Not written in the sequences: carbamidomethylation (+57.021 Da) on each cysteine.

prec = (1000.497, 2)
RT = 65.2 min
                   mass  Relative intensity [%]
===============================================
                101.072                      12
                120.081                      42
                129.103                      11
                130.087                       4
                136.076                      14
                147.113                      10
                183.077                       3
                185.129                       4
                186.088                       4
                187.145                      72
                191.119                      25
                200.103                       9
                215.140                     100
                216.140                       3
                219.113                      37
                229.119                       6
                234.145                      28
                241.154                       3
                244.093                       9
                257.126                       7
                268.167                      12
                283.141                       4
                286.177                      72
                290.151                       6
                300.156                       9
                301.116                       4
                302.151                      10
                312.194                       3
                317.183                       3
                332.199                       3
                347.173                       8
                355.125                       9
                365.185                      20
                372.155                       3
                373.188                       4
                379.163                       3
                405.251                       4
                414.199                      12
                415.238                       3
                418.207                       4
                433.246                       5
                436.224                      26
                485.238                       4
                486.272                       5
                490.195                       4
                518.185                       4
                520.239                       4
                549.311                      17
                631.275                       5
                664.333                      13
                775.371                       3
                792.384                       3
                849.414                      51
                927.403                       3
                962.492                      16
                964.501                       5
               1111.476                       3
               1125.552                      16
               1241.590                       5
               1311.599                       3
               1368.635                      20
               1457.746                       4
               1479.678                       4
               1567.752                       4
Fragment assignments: 101.072 is Imm-Q, 120.081 is Imm-F, 129.103 is y1-H2O, 130.087 is y1-NH3, 136.076 is Imm-Y, 147.113 is y1, 185.129 is int(LA), 186.088 is int(QG), 187.145 is a2, 191.119 is int(AF-CO), 200.103 is int(AQ), 215.140 is b2, 219.113 is int(AF), 229.119 is int(DL), 234.145 is y2, 244.093 is int(QD), 257.126 is int(AQG), 268.167 is b3-H2O, 286.177 is b3, 290.151 is int(AFA), 300.156 is int(DLA), 301.116 is int(GQD), 332.199 is int(LAF), 347.173 is y3-H2O, 365.185 is y3, 405.251 is a4, 414.199 is int(LGQD), 415.238 is b4-H2O, 418.207 is y4-H2O, 433.246 is b4, 436.224 is y4, 486.272 is b5-H2O, 549.311 is y5, 664.333 is y6, 775.371 is y7-NH3, 792.384 is y7, 849.414 is y8, 962.492 is y9, 1125.552 is y10, 1311.599 is y12, 1368.635 is y13, 1479.678 is y14-NH3, 1567.752 is y15
ID: TLAFAQGADYLGQDLAMSK
Confidence: high, 99%
Modifications: none | Elemental formula: C88H138N22O29S | Intensity explained: 89% | Backbone bonds with an ion: 15 of 18 | From protein: glycerophosphodiester phosphodiesterase (glpQ, A0AAE6IW36) | Location: 47-65 | Measured neutral mass: 1998.979 Da | Residues whose order the peaks leave open: T1-L2, A5-Q6, A8-D9

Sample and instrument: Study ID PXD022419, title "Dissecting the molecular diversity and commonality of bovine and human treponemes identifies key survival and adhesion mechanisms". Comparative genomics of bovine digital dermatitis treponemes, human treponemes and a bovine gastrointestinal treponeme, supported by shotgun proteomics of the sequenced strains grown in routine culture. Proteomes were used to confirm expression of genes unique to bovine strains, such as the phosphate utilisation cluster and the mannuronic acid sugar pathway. Sample details: material: cell pellet. Peptides were produced with trypsin as the protease. MS instrument: Q Exactive.